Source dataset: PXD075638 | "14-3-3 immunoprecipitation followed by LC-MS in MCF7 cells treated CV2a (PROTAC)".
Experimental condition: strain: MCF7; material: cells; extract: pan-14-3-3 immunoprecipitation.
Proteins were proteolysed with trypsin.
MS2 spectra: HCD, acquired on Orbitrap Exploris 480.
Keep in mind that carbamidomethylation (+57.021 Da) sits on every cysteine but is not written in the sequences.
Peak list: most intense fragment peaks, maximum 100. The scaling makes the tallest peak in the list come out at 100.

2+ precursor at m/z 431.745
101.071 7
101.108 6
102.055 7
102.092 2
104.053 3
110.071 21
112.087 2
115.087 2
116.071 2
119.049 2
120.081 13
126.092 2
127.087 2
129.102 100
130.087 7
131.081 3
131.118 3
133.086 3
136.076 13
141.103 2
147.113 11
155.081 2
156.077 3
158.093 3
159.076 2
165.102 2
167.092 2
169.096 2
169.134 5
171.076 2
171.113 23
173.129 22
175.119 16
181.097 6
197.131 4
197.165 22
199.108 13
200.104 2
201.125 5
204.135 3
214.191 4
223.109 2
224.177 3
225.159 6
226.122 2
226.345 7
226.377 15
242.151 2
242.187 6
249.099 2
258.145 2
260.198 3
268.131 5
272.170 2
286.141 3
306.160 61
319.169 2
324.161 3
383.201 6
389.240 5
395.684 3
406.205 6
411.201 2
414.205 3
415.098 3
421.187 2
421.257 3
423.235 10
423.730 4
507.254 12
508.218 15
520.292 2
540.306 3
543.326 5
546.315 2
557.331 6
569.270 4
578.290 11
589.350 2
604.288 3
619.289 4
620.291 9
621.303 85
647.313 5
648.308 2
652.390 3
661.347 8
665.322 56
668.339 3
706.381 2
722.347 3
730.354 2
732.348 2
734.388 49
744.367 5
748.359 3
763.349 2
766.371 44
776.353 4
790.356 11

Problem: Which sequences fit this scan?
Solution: KILSDMR (confidence 0.99)

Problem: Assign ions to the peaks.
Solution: 101.108 a1, 104.053 imm(M), 112.087 imm(R-NH3), 158.093 y1-NH3, 175.119 y1, 214.191 a2, 224.177 b2-H2O, 225.159 b2-NH3, 242.187 b2, 306.160 y2, 421.187 y3, 423.235 prec-NH3(2+), 508.218 y4, 540.306 b5-NH3, 557.331 b5, 621.303 y5, 734.388 y6

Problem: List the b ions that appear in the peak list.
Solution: b2 and b5.

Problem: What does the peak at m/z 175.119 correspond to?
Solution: The peak at m/z 175.119 is the ion y1, which here means the last residue (R), charge 1+.